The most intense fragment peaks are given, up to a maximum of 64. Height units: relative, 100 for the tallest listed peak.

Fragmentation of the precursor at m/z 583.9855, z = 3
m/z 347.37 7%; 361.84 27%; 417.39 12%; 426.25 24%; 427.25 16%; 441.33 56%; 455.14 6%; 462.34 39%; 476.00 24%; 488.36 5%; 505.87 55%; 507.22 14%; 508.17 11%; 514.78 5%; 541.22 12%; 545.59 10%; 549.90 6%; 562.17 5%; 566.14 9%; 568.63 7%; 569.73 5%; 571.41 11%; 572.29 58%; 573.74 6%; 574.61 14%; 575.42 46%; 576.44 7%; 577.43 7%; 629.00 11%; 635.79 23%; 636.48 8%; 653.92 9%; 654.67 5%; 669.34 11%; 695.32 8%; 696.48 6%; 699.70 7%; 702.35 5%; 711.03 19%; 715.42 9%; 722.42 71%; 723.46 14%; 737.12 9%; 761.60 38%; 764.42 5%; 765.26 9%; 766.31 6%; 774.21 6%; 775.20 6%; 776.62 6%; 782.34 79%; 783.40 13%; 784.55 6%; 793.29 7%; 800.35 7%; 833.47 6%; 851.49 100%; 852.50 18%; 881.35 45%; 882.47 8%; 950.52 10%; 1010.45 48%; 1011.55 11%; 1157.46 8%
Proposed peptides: {"EVTNDKLVEFIDSLK": "90%"}
Modifications: none; Elemental formula: C78H128N18O27; Intensity explained: 54%; Order not shown by the fragments: E1-V2, D5-L7, S13-K15
Ions assigned: y3 at 347.37 | y6++ at 361.84 | y7-H2O++ at 417.39 | y7++ or b4-H2O at 426.25 | b8-H2O++ at 441.33 | y4 at 462.34 | y8++ at 476.00 | b9-H2O++ at 505.87 | b9++ at 514.78 | b5-H2O or y14+++ at 541.22 | y5 at 575.42 | y5 isotope at 576.44 | y11++ at 653.92 | b6-H2O at 669.34 | y12++ at 711.03 | y6 at 722.42 | y6 isotope at 723.46 | b13-H2O++ at 737.12 | y13++ at 761.60 | b7 at 800.35 | y7-H2O at 833.47 | y7 at 851.49 | y7 isotope at 852.50 | y8 at 950.52

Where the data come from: The study's record names Bathymodiolus thermophilus and Bathymodiolus azoricus. Conditions of this sample: material: gill tissue. The protein sample was treated with trypsin for digestion. Expect fragment mass errors of up to 0.5 m/z.